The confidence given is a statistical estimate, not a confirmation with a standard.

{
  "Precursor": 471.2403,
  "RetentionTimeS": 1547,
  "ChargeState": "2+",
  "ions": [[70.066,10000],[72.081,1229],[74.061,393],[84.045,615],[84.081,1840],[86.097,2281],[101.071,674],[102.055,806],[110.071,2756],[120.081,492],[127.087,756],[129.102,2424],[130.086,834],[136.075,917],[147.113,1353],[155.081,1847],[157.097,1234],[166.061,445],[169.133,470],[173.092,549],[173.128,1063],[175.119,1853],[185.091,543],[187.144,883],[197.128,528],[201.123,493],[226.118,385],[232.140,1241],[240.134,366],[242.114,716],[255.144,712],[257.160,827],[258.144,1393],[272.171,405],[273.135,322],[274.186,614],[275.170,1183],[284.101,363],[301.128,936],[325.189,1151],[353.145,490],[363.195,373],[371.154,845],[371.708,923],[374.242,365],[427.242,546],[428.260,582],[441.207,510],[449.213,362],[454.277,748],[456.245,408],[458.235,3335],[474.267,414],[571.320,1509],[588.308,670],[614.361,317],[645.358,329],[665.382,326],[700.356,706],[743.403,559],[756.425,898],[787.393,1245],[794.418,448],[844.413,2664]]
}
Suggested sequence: PGSELPEGR
Posterior probability: 99%
Modified residues: none
Calculated mass: 940.4614 Da
Mass error: +4.9 ppm
Backbone bonds with an ion: 7 of 8
Protein match: Neural cell adhesion molecule L1-like protein (Chl1, P70232)
Location: 277-285
Species: Mus musculus
Measured neutral mass: 940.466 Da
Explained peaks: Imm-P (70.066); y4 (458.235); y8 (844.413); Imm-L/I (86.097); y1 (175.119); b2 (155.081); y5 (571.320); y7 (787.393); y2 (232.140); b4 (371.154); Imm-E (102.055); a2 (127.087); b3 (242.114); y6 (700.356); Imm-E-H2O (84.045); y4-NH3 (441.207); b4-H2O (353.145)

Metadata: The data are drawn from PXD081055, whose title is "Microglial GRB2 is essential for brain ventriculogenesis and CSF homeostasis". The sample comes from Mus musculus. Recorded for this sample: material: whole brain; genotype: microglia-specific Grb2 knockout (Cx3cr1-Cre Grb2 fl/fl); health: hydrocephalus. The digest was prepared with trypsin. Spectra were recorded on Q Exactive Plus using HCD fragmentation.